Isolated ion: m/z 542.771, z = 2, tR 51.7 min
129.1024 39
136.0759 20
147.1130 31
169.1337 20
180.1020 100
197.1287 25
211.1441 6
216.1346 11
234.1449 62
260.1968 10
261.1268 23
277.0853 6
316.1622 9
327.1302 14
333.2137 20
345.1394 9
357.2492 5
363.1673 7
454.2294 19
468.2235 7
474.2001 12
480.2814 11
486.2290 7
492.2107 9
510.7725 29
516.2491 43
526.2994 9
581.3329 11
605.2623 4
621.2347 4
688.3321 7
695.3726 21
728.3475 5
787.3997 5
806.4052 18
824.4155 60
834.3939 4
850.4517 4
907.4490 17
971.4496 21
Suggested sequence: LM(ox)ENTFVSK [confident]
PTMs: oxidation on M2; Bond coverage: 8 of 8; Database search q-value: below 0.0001; Taxon: Homo sapiens; Stretches of unproven order: none
Peaks accounted for: 129.1024: y1-H2O | 147.1130: y1 | 197.1287: b2-CH4SO | 216.1346: y2-H2O | 234.1449: y2 | 261.1268: b2 | 277.0853: M(ox)E internal | 327.1302: ENT-H2O internal | 333.2137: y3 | 345.1394: ENT internal | 363.1673: NTF internal | 454.2294: y8-CH4SO²⁺ | 480.2814: y4 | 486.2290: y8²⁺ | 492.2107: ENTF internal | 510.7725: precursor-CH4SO²⁺ | 581.3329: y5 | 605.2623: b5 | 688.3321: b6-CH4SO | 695.3726: y6 | 787.3997: b7-CH4SO | 806.4052: y7-H2O | 824.4155: y7 | 907.4490: y8-CH4SO | 971.4496: y8

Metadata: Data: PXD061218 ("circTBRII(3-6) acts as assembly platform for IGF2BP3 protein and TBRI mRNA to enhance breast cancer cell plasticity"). Source organism: Homo sapiens. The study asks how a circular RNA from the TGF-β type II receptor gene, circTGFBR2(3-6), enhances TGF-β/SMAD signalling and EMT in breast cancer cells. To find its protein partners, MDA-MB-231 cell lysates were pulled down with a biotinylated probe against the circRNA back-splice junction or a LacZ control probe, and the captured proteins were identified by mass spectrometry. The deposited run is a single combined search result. Experimental condition: strain: MDA-MB-231; material: cell lysate; extract: RNA pull-down with biotinylated antisense probe, on-bead tryptic digest. Digest: trypsin. Fragmentation: HCD; instrument: Orbitrap Exploris 480.